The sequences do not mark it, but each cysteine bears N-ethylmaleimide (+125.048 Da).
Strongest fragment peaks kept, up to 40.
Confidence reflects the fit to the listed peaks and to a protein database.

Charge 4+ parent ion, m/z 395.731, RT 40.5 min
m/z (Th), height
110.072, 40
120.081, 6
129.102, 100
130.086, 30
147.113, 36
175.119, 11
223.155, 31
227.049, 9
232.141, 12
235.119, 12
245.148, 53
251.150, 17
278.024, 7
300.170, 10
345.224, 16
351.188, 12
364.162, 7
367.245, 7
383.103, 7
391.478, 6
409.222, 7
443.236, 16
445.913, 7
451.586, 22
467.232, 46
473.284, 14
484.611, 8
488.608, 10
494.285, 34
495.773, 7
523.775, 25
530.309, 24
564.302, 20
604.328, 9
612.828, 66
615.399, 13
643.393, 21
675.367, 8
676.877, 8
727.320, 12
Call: VKKPHEFNRPSLK
Match probability: 99%
Formula: C72H118N22O18
Theoretical neutral mass: 1578.8994 Da
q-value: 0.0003
Source protein: dolichyl-diphosphooligosaccharide--protein glycotransferase (Stt3B, Q7KN63)
Protein's organism: Drosophila melanogaster
Measured neutral mass: 1578.895 Da
Residues whose order the peaks leave open: E6-L12
Fragment ions:
mz,ion
110.07,imm H
120.08,imm F
129.10,y1-18
130.09,y1-17
147.11,y1
364.16,int. PHE
391.48,p-17^4
451.59,y11^3
494.29,y12^3
495.77,y8^2
564.30,y9^2
612.83,y10^2
676.88,y11^2

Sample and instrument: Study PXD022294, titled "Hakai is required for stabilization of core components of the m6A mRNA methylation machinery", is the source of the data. Sample organism: Drosophila melanogaster. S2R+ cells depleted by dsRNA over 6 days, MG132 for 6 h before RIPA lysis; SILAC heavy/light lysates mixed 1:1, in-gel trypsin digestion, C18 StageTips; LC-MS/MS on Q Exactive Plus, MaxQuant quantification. Conditions of this sample: strain: S2R+; material: cells; genotype: control knockdown (lacZ dsRNA). The proteins had been digested by trypsin. MS instrument: Q Exactive Plus | fragmentation: HCD.